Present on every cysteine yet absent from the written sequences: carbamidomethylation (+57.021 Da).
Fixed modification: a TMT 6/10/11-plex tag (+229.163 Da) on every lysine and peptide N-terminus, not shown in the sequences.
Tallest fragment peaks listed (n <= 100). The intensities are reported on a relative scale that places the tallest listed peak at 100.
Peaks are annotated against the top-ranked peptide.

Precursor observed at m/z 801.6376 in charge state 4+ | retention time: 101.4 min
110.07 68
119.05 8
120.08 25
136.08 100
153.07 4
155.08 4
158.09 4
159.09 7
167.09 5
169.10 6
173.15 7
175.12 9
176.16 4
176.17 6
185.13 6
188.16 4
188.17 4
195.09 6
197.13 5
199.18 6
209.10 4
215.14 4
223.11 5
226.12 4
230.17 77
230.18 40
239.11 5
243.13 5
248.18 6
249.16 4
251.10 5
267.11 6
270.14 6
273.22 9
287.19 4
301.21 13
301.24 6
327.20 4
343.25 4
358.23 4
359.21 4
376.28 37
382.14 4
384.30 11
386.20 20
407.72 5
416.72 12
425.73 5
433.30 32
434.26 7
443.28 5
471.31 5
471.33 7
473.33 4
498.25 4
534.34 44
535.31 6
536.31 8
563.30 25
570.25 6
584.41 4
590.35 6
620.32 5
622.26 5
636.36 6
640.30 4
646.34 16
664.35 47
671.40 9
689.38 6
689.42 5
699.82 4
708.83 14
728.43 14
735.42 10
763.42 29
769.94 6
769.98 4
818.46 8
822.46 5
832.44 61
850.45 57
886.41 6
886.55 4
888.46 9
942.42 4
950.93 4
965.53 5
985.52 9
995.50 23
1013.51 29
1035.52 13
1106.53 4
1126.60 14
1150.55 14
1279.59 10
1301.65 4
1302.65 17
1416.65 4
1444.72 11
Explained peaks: imm(H) 110.07; imm(F) 120.08; imm(Y) 136.08; int(GH-CO) 167.09; int(GH) 195.09; int(AH) 209.10; int(LE-CO) 215.14; int(SY-CO) 223.11; cleaved tag 230.17; int(HT) 239.11; int(LE) 243.13; int(SY) 251.10; int(HE) 267.11; b1+ 287.19; y4-H2O++ 327.20; y1+ 376.28; int(HED) 382.14; y2+ 433.30; b2+ 434.26; y3+ 534.34; a3+ 535.31; b3+ 563.30; a4+ 636.36; y9++ 640.30; b4-H2O+ 646.34; b4+ 664.35; y4+ 671.40; y10-H2O++ 699.82; y10++ 708.83; y5+ 728.43; a5+ 735.42; b5+ 763.42; a6+ 822.46; b6-H2O+ 832.44; b6+ 850.45; y6+ 888.46; a7+ 985.52; b7-H2O+ 995.50; b7+ 1013.51; y7+ 1035.52; b8+ 1126.60; y8+ 1150.55; y9+ 1279.59; y10+ 1416.65
Peptide call: GFETVSYLLEGGSM(ox)AHEDFCGHTGK
Match confidence: high
Elemental formula: C134[13C]8H213N33[15N]2O45S2
Theoretical neutral mass: 3202.5105 Da
Precursor error: +3.4 ppm
Explained intensity: 70%
Bonds covered: 18 of 24
From protein: Pirin (PIR, O00625)
Protein positions: 60-84
Species: Homo sapiens

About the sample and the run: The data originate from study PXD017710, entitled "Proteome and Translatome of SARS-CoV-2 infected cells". Sampled organism(s): Homo sapiens. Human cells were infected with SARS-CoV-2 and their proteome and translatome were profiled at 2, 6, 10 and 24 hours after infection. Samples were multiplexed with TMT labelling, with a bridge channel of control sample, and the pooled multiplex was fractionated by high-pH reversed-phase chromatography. Protein cleavage by trypsin. The peptide ions were fragmented by HCD; the mass spectrometer was Q Exactive HF.